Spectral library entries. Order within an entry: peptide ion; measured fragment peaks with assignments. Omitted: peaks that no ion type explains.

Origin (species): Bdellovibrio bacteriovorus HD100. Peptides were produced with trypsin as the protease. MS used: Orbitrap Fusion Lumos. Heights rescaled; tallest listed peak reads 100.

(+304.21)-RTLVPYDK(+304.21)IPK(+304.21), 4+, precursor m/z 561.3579
[548.372,100] y2
[575.329,54] b7^2
[451.319,47] y1
[305.213,31] cleaved tag
[1149.658,25] b7
[661.459,21] y3
[791.486,20] b8^2
[757.486,19] b4-17
[387.761,17] b4^2
[774.516,13] b4
[848.028,13] b9^2
[734.957,12] y7^2
[565.685,12] b9^3
[782.970,10] b8-17^2
Probability correct: 99%

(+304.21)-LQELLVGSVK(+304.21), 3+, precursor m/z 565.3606
[675.400,100] b3
[451.320,99] y1
[788.484,82] b4
[694.442,46] y4
[901.566,29] b5
[305.214,24] cleaved tag
[546.355,20] b2
[418.300,19] b1
[550.388,16] y2
[793.510,15] y5
[637.419,13] y3
[760.492,9] a4
[647.403,8] a3
[873.576,5] a5
[390.304,5] a1
Probability correct: 99%